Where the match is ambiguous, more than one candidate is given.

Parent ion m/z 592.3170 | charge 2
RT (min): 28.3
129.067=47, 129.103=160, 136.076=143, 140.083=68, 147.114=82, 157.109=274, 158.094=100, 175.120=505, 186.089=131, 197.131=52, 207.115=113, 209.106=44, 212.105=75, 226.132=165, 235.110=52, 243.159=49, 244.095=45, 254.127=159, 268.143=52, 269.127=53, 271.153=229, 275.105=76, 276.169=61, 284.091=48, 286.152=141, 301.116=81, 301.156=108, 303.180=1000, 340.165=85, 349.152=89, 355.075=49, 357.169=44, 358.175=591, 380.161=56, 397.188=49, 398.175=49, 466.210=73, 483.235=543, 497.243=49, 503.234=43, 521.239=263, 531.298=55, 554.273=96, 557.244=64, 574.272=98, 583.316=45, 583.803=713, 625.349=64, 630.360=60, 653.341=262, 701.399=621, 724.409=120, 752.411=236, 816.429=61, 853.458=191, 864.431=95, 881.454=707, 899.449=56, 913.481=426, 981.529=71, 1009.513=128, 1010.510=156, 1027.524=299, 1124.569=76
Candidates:
* RNPDAVVEQR [firm, 99%]
Modifications: none
Share of listed intensity explained: 69%
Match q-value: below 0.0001
Protein match: Peroxisomal multifunctional enzyme type 2 (101745499, A0A8R2AN00)
Protein positions: 470-479
Observed mass: 1182.619 Da
Order not fixed by the main ion series: none
Labelled peaks: 175.120 = y1+, 303.180 = y2+, 531.298 = y4+, 630.360 = y5+, 701.399 = y6+, 816.429 = y7+, 913.481 = y8+, 1027.524 = y9+, 271.153 = b2+, 483.235 = b4+, 554.273 = b5+, 653.341 = b6+, 752.411 = b7+, 881.454 = b8+, 1009.513 = b9+, 157.109 = y1-H2O+, 158.094 = y1-NH3+, 286.152 = y2-NH3+, 254.127 = b2-NH3+, 466.210 = b4-NH3+, 269.127 = b5-NH3++, 864.431 = b8-NH3+, 243.159 = a2+, 625.349 = a6+, 853.458 = a8+, 583.316 = prec-H2O++, 583.803 = prec-NH3++, 212.105 = int. NP, 1010.510 = b9+ isotope

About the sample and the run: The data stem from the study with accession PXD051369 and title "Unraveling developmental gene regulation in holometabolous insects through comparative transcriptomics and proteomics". Material from Bombyx mori was analysed. Proteins were cut into peptides with trypsin. These are HCD spectra acquired on Orbitrap Exploris 480.